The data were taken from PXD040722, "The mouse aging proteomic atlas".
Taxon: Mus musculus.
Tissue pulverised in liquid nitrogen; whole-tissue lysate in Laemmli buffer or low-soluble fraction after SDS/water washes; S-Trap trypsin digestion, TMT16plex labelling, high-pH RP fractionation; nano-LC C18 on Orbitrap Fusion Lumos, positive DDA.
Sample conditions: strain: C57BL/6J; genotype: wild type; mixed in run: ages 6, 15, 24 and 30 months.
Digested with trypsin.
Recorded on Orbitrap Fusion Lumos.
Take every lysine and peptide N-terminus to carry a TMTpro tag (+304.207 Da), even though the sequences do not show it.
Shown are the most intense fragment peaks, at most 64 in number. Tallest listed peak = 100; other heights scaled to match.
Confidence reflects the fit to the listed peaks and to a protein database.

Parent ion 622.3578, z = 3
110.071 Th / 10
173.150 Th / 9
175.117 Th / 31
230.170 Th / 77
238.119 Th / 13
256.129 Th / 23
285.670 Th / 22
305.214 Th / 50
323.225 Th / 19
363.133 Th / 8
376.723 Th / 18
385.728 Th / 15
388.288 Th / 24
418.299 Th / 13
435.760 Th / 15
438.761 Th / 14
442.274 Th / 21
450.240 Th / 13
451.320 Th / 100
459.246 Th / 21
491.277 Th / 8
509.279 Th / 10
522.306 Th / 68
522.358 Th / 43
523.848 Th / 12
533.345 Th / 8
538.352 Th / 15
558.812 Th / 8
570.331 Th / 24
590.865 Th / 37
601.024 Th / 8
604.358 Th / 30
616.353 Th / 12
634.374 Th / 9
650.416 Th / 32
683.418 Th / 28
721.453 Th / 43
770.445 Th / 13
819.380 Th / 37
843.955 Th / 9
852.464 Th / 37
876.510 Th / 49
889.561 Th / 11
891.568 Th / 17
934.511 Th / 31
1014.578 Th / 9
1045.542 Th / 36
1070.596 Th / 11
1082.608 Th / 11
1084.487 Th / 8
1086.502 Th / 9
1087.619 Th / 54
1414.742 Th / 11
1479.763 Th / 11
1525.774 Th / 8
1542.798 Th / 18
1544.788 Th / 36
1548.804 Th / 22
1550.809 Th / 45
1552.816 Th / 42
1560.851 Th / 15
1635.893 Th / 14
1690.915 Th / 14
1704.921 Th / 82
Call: HQISM[Oxidation]QVAQAK
Posterior probability: 0.99
Other possibilities: none
Modified residues: oxidation on M5 | Chemical formula: C68[13C]14H139N19[15N]4O23S | Theoretical neutral mass: 1864.0486 Da | Share of listed intensity explained: 34% | Cleavages seen: 10 of 10 | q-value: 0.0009 | Residues the ladder does not order: none
Fragment annotation: 451.320 = y1+ +K | 522.358 = y2+ +A | 650.416 = y3+ +Q | 721.453 = y4+ +A | 442.274 = b1+ +H | 570.331 = b2+ +Q | 285.670 = b2++ | 683.418 = b3+ +I | 770.445 = b4+ +S | 385.728 = b4++ | 459.246 = b5++ +M[Oxidation] | 1045.542 = b6+ +Q | 1414.742 = b10+ | 376.723 = b4-H2O++ | 450.240 = b5-H2O++ | 601.024 = precursor-CH4SO+++ | 616.353 = precursor-H2O+++ | 363.133 = internal SM[Oxidation]Q | 110.071 = immonium H | 305.214 = tag ion